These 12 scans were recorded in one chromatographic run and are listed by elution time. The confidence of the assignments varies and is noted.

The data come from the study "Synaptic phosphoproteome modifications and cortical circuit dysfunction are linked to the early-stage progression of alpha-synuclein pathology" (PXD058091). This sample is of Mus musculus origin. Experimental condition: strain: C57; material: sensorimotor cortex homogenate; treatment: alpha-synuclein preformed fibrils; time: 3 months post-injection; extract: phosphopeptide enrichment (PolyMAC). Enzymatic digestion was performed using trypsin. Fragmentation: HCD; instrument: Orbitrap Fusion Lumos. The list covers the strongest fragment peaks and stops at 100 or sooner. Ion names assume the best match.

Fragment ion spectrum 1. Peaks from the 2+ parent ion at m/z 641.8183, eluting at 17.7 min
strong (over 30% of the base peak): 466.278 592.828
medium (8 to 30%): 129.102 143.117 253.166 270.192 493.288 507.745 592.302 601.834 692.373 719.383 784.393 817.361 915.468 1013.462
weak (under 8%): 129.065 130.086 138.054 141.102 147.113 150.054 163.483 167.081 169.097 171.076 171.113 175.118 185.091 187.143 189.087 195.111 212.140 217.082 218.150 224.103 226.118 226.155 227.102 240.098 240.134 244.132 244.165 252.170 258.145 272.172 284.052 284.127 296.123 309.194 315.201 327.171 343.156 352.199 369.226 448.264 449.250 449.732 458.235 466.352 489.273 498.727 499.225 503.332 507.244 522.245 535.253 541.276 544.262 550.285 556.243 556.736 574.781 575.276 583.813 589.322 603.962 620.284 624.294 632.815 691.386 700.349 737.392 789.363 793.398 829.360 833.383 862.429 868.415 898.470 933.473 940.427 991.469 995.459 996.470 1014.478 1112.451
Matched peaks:
- y1 +R, 175.118
- y2 +P, 272.172
- y3 +P, 369.226
- y4 +P, 466.278
- y6 +PE, 692.373
- b2 +LR, 270.192
- b7, 817.361
- y3-NH3, 352.199
- y4-H2O, 448.264
- y4-NH3, 449.250
- y9-H3PO4, 915.468
- y9-H3PO4²⁺, 458.235
- b2-NH3, 253.166
- b5-H3PO4, 493.288
- b7-H3PO4, 719.383
- a7, 789.363
- precursor-H3PO4²⁺, 592.828
- precursor-H2O²⁺, 632.815
- int(PP), 195.111
- int(PE), 227.102
Putative peptide: LRPGS[+79.9663]PEPPPR - 99%
Backbone bonds with an ion: 6 of 10 | Order not shown by the fragments: L1-R2, P3-S5, P6-E7

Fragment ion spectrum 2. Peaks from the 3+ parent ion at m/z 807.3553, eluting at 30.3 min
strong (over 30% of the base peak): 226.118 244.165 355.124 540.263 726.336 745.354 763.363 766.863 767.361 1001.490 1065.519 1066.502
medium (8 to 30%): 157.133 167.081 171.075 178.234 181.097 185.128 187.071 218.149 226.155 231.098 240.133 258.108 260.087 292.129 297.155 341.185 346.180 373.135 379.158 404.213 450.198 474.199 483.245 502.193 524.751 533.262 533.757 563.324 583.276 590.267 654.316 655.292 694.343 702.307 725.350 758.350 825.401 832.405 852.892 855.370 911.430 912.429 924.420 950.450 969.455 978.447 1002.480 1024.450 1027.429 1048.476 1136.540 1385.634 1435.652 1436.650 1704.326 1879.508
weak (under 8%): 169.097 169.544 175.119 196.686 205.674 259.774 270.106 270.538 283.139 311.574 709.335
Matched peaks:
- y1 +R, 175.119
- y4 +GGG, 346.180
- y5 +H, 483.245
- y6 +G, 540.263
- y7 +N, 654.316
- y8 +A, 725.350
- y10 +SV, 911.430
- y12 +PG, 1065.519
- y12²⁺, 533.262
- y13 +A, 1136.540
- y16 +PDS, 1435.652
- y17²⁺ +P, 766.863
- b2 +IA, 185.128
- y11-H2O, 950.450
- y12-NH3, 1048.476
- y12-NH3²⁺, 524.751
- y16-H2O²⁺, 709.335
- y17-NH3²⁺, 758.350
- a2, 157.133
- int(APG), 226.118
- int(PGSV), 341.185
- int(YQS), 379.158
- int(AYQS), 450.198
- y17²⁺ isotope, 767.361
Putative peptide: IAYQSSAS[+79.9663]PPDSAPGSVANGHGGGR - 35%; IAYQS[+79.9663]SASPPDSAPGSVANGHGGGR - 30%; IAYQSS[+79.9663]ASPPDSAPGSVANGHGGGR - 20%; IAY[+79.9663]QSSASPPDSAPGSVANGHGGGR - 5%
The peaks do not settle the modification site.

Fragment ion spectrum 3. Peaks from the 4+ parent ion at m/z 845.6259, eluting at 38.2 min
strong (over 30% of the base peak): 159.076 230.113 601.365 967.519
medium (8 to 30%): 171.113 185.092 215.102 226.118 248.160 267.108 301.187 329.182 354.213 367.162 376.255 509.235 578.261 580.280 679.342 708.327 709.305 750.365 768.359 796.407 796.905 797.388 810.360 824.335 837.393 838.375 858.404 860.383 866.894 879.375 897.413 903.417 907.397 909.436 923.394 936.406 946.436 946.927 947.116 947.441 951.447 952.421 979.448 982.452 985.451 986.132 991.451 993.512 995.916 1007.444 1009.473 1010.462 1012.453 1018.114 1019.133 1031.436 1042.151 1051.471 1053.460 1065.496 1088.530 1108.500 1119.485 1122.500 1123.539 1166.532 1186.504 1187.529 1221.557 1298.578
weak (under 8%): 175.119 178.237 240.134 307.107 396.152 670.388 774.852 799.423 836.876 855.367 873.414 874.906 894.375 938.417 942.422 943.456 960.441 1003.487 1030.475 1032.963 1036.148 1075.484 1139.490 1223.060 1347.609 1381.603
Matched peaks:
- y2 +TK, 248.160
- y3 +K, 376.255
- y5 +PQ, 601.365
- y5²⁺, 301.187
- y6 +S[+79.9663], 768.359
- y7 +E, 897.413
- y9 +PA, 1065.496
- b2 +SA, 159.076
- b3 +A, 230.113
- b4 +V, 329.182
- y6-H3PO4, 670.388
- y7-H3PO4, 799.423
- y9-H3PO4, 967.519
- y11-H3PO4, 1221.557
- y21-H3PO4²⁺, 1187.529
- int(PQK), 354.213
- int(EEH), 396.152
- int(LEEH), 509.235
Putative peptide: SAAVLEEHAQEDTAQETHLSS[+79.9663]PAES[+79.9663]PQKTK - 75%; SAAVLEEHAQEDTAQETHLS[+79.9663]SPAES[+79.9663]PQKTK - 10%
The peaks do not settle the modification site.

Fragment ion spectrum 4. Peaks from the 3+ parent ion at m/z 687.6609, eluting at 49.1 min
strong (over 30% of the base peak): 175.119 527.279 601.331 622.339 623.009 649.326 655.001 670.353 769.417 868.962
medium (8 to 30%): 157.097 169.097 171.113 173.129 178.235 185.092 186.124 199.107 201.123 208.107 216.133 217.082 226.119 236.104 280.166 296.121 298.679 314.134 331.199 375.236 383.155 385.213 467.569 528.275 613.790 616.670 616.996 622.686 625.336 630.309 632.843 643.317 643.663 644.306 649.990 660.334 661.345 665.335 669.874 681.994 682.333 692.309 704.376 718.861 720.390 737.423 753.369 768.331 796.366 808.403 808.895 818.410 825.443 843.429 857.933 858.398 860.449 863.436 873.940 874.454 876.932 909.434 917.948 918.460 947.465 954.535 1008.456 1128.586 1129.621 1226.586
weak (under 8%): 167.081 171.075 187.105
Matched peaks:
- y1 +R, 175.119
- y3 +SI, 375.236
- y5 +PE, 601.331
- y6 +S[+79.9663], 768.331
- y11, 1226.586
- y11²⁺, 613.790
- y13²⁺ +PL, 718.861
- b2 +KS, 216.133
- y6-H3PO4, 670.353
- y7-H3PO4, 769.417
- y7-H3PO4²⁺, 385.213
- y9-H3PO4, 954.535
- y13-H3PO4²⁺, 669.874
- y14-H3PO4²⁺, 753.369
- y17-H3PO4²⁺, 917.948
- b2-NH3, 199.107
- b5-H3PO4, 527.279
- b7-H3PO4, 737.423
- precursor-H3PO4³⁺, 655.001
- precursor-NH3³⁺, 681.994
- int(SL-CO), 173.129
- int(GK), 186.124
- int(SL), 201.123
- int(ES), 217.082
- int(PES), 314.134
- precursor-NH3³⁺ isotope, 682.333
Putative peptide: KSLES[+79.9663]PLSSGKVS[+79.9663]PESIR - 99%
Backbone bonds with an ion: 7 of 17 | Order not shown by the fragments: K1-S2, L3-S5, P6-L7, S8-V12, P14-E15, S16-I17

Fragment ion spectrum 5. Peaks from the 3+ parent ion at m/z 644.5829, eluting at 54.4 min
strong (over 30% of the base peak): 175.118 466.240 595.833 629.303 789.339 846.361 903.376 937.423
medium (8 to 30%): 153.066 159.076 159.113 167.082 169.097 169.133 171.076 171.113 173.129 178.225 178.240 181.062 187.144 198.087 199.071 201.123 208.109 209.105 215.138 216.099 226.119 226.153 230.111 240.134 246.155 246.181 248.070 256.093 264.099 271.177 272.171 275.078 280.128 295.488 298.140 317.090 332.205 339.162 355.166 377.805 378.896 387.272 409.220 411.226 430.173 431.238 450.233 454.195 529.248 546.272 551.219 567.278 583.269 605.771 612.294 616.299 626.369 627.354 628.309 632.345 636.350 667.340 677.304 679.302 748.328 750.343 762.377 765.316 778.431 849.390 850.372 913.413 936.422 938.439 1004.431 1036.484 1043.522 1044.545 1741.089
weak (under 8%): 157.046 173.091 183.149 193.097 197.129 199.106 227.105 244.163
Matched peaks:
- y1 +R, 175.118
- y2 +A, 246.155
- y3 +Y, 409.220
- y4 +G, 466.240
- y5 +Y, 629.303
- y6 +C[+57.0215], 789.339
- y7 +G, 846.361
- y8 +G, 903.376
- y9 +T, 1004.431
- b2 +SC[+57.0215], 248.070
- y10-H2O²⁺, 551.219
- y14-H2O²⁺, 750.343
- b3-H3PO4, 317.090
- b4-H3PO4, 430.173
- int(TGG-H2O), 198.087
- int(TGG), 216.099
- int(GGC[+57.0215]), 275.078
Putative peptide: SC[+57.0215]S[+79.9663]LDLGDTGGC[+57.0215]YGYAR - 90%; S[+79.9663]C[+57.0215]SLDLGDTGGC[+57.0215]YGYAR - 5%
The peaks do not settle the modification site.
Backbone bonds with an ion: 10 of 16 | Order not shown by the fragments: S1-C2, S3-D8

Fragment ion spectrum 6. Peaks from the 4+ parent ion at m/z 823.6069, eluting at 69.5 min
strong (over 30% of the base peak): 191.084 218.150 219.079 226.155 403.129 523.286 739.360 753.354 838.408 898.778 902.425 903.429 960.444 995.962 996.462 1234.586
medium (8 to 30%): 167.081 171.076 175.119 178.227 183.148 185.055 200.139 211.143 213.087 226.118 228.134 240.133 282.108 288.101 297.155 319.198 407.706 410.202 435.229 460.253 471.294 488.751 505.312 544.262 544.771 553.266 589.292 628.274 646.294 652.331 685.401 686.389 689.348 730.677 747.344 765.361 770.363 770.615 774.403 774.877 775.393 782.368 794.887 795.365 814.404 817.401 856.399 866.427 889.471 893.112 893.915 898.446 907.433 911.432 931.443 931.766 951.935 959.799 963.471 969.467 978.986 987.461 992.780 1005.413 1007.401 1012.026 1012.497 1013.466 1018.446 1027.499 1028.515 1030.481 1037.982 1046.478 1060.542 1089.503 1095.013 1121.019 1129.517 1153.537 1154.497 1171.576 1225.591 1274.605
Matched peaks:
- y2 +AK, 218.150
- y3 +T, 319.198
- y5 +GF, 523.286
- y6 +E, 652.331
- y7 +S, 739.360
- y8 +Y, 902.425
- y9 +Q, 1030.481
- y11 +PF, 1274.605
- y14²⁺ +SRA, 794.887
- y15²⁺ +S, 838.408
- y17²⁺ +DE, 960.444
- y18²⁺ +A, 995.962
- y19²⁺ +T, 1046.478
- y20²⁺ +P, 1095.013
- b2 +SM, 219.079
- y2-H2O, 200.139
- y9-NH3, 1013.466
- y16-H2O²⁺, 893.915
- y17-NH3²⁺, 951.935
- y18-NH3²⁺, 987.461
- y19-NH3²⁺, 1037.982
- y21-H3PO4²⁺, 1129.517
- y23-H3PO4²⁺, 1234.586
- b3-H3PO4, 288.101
- b4-H3PO4, 403.129
- b6-H3PO4, 628.274
- b9-H3PO4, 1005.413
- a2, 191.084
- int(PL-CO), 183.148
- int(PL), 211.143
- int(DP), 213.087
- int(PK), 226.155
- y18²⁺ isotope, 996.462
Putative peptide: SMS[+79.9663]DPKPLS[+79.9663]PTADESSRAPFQYSEGFTAK - 95%
Backbone bonds with an ion: 15 of 28 | Order not shown by the fragments: S1-M2, S3-S9, D13-E14, S16-A18, P19-F20, G25-F26, A28-K29

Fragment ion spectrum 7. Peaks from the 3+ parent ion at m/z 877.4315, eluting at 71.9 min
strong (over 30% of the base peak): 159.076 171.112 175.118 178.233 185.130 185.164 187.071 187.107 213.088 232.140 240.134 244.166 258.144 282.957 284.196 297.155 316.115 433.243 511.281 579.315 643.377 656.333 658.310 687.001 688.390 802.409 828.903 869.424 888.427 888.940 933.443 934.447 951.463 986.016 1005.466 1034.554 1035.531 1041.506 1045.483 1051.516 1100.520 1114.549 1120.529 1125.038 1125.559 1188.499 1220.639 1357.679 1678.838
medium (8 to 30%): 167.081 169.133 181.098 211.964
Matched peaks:
- y1 +R, 175.118
- y9, 1114.549
- y12 +ATA, 1357.679
- y15 +PHS, 1678.838
- y16²⁺ +P, 888.427
- y20²⁺, 1100.520
- b2 +AV, 171.112
- b3 +L, 284.196
- b7, 688.390
- y18-H3PO4²⁺, 951.463
- y20-H3PO4²⁺, 1051.516
- y21-H3PO4²⁺, 1125.038
- b9-H2O, 934.447
- b18-H3PO4²⁺, 888.940
- int(TVG-H2O), 240.134
- int(TVG), 258.144
Putative peptide: AVLFTVGS[+79.9663]PPHSATAPTC[+57.0215]THMVLR - 90%
Backbone bonds with an ion: 9 of 23 | Order not shown by the fragments: A1-V2, T5-G7, P10-S12, A13-A15, P16-L23

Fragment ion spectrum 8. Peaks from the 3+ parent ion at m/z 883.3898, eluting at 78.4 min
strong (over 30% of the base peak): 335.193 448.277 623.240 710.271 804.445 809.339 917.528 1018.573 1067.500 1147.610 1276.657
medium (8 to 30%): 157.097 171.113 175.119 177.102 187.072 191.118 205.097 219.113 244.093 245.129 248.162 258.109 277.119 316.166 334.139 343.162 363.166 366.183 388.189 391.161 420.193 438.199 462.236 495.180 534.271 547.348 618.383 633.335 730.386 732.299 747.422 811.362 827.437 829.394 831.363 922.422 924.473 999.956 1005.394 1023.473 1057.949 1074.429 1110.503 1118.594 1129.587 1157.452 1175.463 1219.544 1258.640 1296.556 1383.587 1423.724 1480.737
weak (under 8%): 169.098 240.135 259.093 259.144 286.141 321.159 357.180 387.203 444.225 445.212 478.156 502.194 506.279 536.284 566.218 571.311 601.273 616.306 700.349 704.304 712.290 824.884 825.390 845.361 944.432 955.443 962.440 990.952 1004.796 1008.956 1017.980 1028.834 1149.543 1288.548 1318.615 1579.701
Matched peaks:
- y1 +R, 175.119
- y3 +C[+57.0215]C[+57.0215], 495.180
- y4 +A, 566.218
- y5 +G, 623.240
- y6 +S, 710.271
- y7 +V, 809.339
- y8 +I, 922.422
- y9 +T, 1023.473
- y10 +S, 1110.503
- y12 +GE, 1296.556
- y13 +S, 1383.587
- y20²⁺, 1057.949
- b2 +AF, 219.113
- b3 +F, 366.183
- b5 +PA, 534.271
- y3-NH3, 478.156
- y16-H3PO4²⁺, 824.884
- y20-H3PO4²⁺, 1008.956
- a2, 191.118
- a5, 506.279
- int(FPA), 316.166
- y16-H3PO4²⁺ isotope, 825.390
Putative peptide: AFFPAPPSSS[+79.9663]PVSGESTIVSGAC[+57.0215]C[+57.0215]R - 75%; AFFPAPPSS[+79.9663]SPVSGESTIVSGAC[+57.0215]C[+57.0215]R - 10%; AFFPAPPS[+79.9663]SSPVSGESTIVSGAC[+57.0215]C[+57.0215]R - 5%; AFFPAPPSSSPVS[+79.9663]GESTIVSGAC[+57.0215]C[+57.0215]R - 5%
The peaks do not settle the modification site.
Looks chimeric with: VGEGFEETLGEAVISTK [z=2] - b2 157.097, y2 248.162, b3 286.141, y3 335.193, b4 343.162, y4 448.277, y5 547.348, y6 618.383, y7 747.422, y8 804.445, y9 917.528, y10 1018.573, b12 1219.544, y12 1276.657, b13 1318.615, y13 1423.724

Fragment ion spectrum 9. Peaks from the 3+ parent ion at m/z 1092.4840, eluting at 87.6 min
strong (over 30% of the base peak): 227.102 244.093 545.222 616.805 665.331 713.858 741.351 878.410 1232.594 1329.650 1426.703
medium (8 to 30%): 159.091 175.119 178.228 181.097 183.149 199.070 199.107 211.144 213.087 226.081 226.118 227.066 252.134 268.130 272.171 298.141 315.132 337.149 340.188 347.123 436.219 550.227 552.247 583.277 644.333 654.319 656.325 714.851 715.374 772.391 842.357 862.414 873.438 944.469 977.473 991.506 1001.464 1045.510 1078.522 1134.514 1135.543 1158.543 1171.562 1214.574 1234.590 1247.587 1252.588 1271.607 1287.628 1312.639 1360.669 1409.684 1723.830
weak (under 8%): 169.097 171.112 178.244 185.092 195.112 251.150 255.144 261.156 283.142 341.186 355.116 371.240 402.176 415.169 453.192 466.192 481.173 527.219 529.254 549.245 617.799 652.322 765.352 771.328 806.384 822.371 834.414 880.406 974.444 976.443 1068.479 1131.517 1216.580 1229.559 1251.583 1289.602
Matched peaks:
- y1 +R, 175.119
- y2 +P, 272.171
- y3 +V, 371.240
- y6 +GSE, 644.333
- y7 +A, 715.374
- y8 +G, 772.391
- y9 +T, 873.438
- y10 +A, 944.469
- y13 +SDT, 1247.587
- y14 +L, 1360.669
- b4, 402.176
- b5 +F, 549.245
- y2-NH3, 255.144
- y13-H2O, 1229.559
- W immonium, 159.091
Putative peptide: SGAWFFGS[+79.9663]GPQQPSQDGTLSDTATGAGSEVPR - 60%; SGAWFFGSGPQQPS[+79.9663]QDGTLSDTATGAGSEVPR - 20%; SGAWFFGSGPQQPSQDGT[+79.9663]LSDTATGAGSEVPR - 10%
The peaks do not settle the modification site.

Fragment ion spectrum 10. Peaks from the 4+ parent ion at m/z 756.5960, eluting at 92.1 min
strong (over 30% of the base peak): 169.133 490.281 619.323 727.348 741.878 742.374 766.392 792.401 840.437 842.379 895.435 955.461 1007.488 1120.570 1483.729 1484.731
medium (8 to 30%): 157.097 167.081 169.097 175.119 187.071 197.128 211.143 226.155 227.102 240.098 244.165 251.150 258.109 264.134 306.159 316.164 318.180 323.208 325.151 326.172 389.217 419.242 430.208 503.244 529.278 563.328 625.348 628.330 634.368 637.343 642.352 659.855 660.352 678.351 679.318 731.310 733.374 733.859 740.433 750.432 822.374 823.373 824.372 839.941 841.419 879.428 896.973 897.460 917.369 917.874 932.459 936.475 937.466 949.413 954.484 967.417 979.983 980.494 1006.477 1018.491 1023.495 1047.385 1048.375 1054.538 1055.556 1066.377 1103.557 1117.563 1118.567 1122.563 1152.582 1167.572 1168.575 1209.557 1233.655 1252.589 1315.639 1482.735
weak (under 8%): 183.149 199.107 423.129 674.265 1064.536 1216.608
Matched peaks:
- y1 +R, 175.119
- y2 +M, 306.159
- y3 +L, 419.242
- y4 +A, 490.281
- y5 +E, 619.323
- y6 +F, 766.392
- y7 +E, 895.435
- y8 +Q, 1023.495
- y10 +GE, 1209.557
- y16²⁺, 979.983
- y23²⁺, 1252.589
- b4, 423.129
- y8-NH3, 1006.477
- y8-H2O²⁺, 503.244
- b2-H3PO4, 167.081
- b4-H3PO4, 325.151
- b12-H3PO4, 967.417
- b12-H2O, 1047.385
- int(AGE-H2O), 240.098
- int(AGE), 258.109
- int(PPK), 323.208
- int(PPKWQ), 637.343
- int(PPKWQI), 750.432
Putative peptide: S[+79.9663]PGTPAGEGSGSPPKWQIGEQEFEALMR - 95%
Backbone bonds with an ion: 12 of 27 | Order not shown by the fragments: S1-T4, A6-S12, P13-I18, G19-E20
Looks chimeric with: HIAQLAGNSDLILPVPAFNVINGGSHAGNK [z=4] - b2 251.150, y3 318.180, y4 389.217, b5 563.328, b6 634.368, y8 727.348, b10 1007.488, b11 1120.570, b12 1233.655

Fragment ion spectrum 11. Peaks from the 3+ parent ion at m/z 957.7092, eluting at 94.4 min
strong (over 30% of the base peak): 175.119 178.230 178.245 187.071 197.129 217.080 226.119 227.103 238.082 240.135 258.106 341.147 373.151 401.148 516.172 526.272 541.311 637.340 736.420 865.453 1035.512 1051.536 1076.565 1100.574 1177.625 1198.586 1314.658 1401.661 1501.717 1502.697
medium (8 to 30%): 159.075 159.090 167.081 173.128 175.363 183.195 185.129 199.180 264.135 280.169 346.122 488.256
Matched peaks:
- y1 +R, 175.119
- y5, 637.340
- y6 +V, 736.420
- y7 +E, 865.453
- y8 +W, 1051.536
- y8²⁺, 526.272
- y9 +F, 1198.586
- y12 +TDS, 1501.717
- b2 +[+42.0106]-SG, 187.071
- a2, 159.075
- W immonium, 159.090
Putative peptide: [+42.0106]-SGS[+79.9663]YDEAS[+79.9663]EEITDSFWEVGNYKR - 45%; [+42.0106]-S[+79.9663]GSYDEAS[+79.9663]EEITDSFWEVGNYKR - 10%; [+42.0106]-SGSY[+79.9663]DEAS[+79.9663]EEITDSFWEVGNYKR - 10%; [+42.0106]-SGS[+79.9663]Y[+79.9663]DEASEEITDSFWEVGNYKR - 5%
The peaks do not settle the modification site.

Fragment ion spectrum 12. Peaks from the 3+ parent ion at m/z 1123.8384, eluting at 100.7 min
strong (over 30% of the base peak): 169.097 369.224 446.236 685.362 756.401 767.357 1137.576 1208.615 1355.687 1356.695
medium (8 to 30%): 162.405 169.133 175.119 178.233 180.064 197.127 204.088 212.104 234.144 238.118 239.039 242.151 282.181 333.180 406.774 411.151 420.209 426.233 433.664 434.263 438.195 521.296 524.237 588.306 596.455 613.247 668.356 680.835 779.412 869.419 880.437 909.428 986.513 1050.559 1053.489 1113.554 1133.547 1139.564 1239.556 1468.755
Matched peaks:
- y2 +SK, 234.144
- y4 +SI, 434.263
- y5 +S, 521.296
- y7 +MD, 767.357
- y8 +I, 880.437
- y10 +GI, 1050.559
- y11 +S, 1137.576
- y12 +A, 1208.615
- y13 +F, 1355.687
- y14 +I, 1468.755
- y22-H2O²⁺, 1133.547
- int(PAI), 282.181
- y13 isotope, 1356.695
Putative peptide: TTTS[+79.9663]EELEDM[+15.9949]LESGNPAIFASGIIMDSSISK - 30%; T[+79.9663]TTSEELEDM[+15.9949]LESGNPAIFASGIIMDSSISK - 20%; TT[+79.9663]TSEELEDM[+15.9949]LESGNPAIFASGIIMDSSISK - 15%; TTT[+79.9663]SEELEDM[+15.9949]LESGNPAIFASGIIMDSSISK - 15%
The peaks do not settle the modification site.